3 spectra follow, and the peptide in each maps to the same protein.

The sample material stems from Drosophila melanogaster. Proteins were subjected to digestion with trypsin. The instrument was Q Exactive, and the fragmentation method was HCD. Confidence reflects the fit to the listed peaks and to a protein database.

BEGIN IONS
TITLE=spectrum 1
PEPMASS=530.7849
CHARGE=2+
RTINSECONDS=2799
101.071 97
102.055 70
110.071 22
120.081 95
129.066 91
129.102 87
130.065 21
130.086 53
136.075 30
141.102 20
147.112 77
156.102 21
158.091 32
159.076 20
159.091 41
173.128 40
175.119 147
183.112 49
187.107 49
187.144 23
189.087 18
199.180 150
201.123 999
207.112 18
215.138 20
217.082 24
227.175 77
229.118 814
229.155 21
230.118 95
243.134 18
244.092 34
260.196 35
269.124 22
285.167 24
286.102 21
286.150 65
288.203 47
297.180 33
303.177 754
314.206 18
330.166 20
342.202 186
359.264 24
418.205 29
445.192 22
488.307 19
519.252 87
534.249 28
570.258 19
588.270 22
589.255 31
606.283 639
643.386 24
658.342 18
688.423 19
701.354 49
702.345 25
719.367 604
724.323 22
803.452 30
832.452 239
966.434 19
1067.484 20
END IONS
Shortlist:
- DLLLSTDQR (near certain, 99%)
Fragment assignments: imm. Q at 101.071, y1-17 at 158.091, y1 at 175.119, internal-ST at 189.087, internal-LL-28 at 199.180, a2 at 201.123, internal-TD at 217.082, internal-LL at 227.175, b2 at 229.118, b2 13C at 230.118, internal-DQ at 244.092, y2-18 at 285.167, y2-17 at 286.150, y2 at 303.177, a3 at 314.206, b3 at 342.202, y3 at 418.205, y4 at 519.252, y5-18 at 588.270, y5-17 at 589.255, y5 at 606.283, y6-18 at 701.354, y6-17 at 702.345, y6 at 719.367, y7 at 832.452

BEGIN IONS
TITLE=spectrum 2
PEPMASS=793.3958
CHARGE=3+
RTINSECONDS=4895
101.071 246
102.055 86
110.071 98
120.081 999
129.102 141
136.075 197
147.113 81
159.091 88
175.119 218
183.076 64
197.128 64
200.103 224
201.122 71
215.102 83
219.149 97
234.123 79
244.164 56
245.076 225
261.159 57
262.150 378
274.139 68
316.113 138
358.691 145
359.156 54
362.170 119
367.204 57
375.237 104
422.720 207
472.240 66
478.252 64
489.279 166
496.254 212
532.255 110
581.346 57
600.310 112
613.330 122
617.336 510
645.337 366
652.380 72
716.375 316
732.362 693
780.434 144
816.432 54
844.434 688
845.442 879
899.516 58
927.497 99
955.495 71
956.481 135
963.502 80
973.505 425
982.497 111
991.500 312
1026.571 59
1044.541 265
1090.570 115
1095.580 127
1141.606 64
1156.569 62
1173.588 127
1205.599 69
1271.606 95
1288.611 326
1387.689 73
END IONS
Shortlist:
- M(+15.99)RDLLAQFVDEAQLDQNISR (near certain, 99%)
Fragment assignments: imm. Q at 101.071, imm. E at 102.055, imm. F at 120.081, y1 at 175.119, internal-AQ at 200.103, internal-IS at 201.122, internal-VD at 215.102, internal-DE at 245.076, y2 at 262.150, internal-DEA at 316.113, b6(2+) at 358.691, internal-FVD at 362.170, y3 at 375.237, b7(2+) at 422.720, y8-18(2+) at 478.252, y4 at 489.279, b8(2+) at 496.254, b4 at 532.255, y5-17 at 600.310, y5 at 617.336, b5 at 645.337, b6-64 at 652.380, b6 at 716.375, y6 at 732.362, b7-64 at 780.434, b7 at 844.434, y7 at 845.442, b8-64 at 927.497, y8-18 at 955.495, y8-17 at 956.481, a8 at 963.502, y8 at 973.505, b8 at 991.500, b9-64 at 1026.571, y9 at 1044.541, b9 at 1090.570, b10-64 at 1141.606, y10 at 1173.588, b10 at 1205.599, y11 at 1288.611, y12 at 1387.689

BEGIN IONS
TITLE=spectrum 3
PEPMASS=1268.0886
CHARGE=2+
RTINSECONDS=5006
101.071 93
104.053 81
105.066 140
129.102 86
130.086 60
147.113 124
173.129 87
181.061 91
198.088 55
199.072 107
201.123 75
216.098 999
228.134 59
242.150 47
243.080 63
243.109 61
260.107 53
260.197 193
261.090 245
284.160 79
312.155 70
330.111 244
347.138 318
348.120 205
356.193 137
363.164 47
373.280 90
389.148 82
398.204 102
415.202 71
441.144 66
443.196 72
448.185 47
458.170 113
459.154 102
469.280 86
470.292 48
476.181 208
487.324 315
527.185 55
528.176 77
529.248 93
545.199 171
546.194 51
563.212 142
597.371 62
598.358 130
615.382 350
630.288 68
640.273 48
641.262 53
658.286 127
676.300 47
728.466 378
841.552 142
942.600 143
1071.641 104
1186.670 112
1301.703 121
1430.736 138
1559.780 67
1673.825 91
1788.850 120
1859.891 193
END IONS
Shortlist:
- SQMESIADNEEDDETLLQNILK (near certain, 99%)
Fragment assignments: imm. Q at 101.071, imm. M at 104.053, y1-18 at 129.102, y1-17 at 130.086, y1 at 147.113, internal-SI-28 at 173.129, b2-18 at 198.088, b2-17 at 199.072, internal-SI at 201.123, b2 at 216.098, internal-NI at 228.134, internal-LQ at 242.150, internal-ME-18 at 243.080, internal-QN at 243.109, internal-QM at 260.107, y2 at 260.197, internal-ME at 261.090, b3-17 at 330.111, b3 at 347.138, internal-MES at 348.120, internal-LQN at 356.193, y3 at 373.280, internal-QME at 389.148, a4 at 448.185, b4-18 at 458.170, b4-17 at 459.154, internal-LLQN at 469.280, b4 at 476.181, y4 at 487.324, b5-18 at 545.199, b5 at 563.212, y5-17 at 598.358, y5 at 615.382, b6-18 at 658.286, b6 at 676.300, y6 at 728.466, y7 at 841.552, y8 at 942.600, y9 at 1071.641, y10 at 1186.670, y11 at 1301.703, y12 at 1430.736, y13 at 1559.780, y14 at 1673.825, y15 at 1788.850, y16 at 1859.891

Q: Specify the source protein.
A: IP09819p (Dmel\CG15602, Q4QQ70).

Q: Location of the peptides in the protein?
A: DLLLSTDQR (172-180), MRDLLAQFVDEAQLDQNISR (186-205), SQMESIADNEEDDETLLQNILK (235-256).

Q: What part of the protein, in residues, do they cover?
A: The coverage comes to 51 of 342 residues, or 15%.